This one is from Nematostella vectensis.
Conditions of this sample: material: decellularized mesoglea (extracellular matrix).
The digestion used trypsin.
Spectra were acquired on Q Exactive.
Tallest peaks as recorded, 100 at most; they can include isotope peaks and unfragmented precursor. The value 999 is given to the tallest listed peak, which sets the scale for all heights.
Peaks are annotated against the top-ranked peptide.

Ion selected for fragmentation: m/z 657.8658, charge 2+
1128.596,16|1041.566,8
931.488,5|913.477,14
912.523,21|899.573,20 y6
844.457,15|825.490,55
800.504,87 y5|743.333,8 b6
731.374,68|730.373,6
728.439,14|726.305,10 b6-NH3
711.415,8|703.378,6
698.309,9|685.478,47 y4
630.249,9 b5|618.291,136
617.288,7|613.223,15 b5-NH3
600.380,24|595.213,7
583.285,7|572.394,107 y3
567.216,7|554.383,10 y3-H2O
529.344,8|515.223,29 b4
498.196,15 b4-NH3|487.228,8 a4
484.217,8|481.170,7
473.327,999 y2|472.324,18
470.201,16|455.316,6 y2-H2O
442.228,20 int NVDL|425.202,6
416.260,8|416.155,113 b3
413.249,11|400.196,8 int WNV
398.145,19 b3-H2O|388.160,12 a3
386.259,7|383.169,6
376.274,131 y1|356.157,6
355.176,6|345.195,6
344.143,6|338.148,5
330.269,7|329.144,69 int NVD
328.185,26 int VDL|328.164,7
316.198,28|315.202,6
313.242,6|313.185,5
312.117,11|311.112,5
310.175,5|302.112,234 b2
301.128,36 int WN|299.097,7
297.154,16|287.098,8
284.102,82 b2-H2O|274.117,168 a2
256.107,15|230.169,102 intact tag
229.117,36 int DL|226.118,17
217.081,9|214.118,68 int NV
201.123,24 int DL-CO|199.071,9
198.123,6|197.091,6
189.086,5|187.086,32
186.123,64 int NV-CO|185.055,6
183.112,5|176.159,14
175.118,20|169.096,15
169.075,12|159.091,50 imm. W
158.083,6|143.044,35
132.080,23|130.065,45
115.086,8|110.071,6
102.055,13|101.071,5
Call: DWNVDLVPK(tmt), 0.99
Molecular formula: C58[13C]4H96N13[15N]O17
Monoisotopic mass: 1313.7182 Da
Precursor mass error: -0.9 ppm
Intensity explained: 73%
Cleavages seen: 7 of 8
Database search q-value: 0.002
Protein match: Rab GDP dissociation inhibitor (NEMVEDRAFT_v1g163393, A7RW44)
Protein positions: 74-82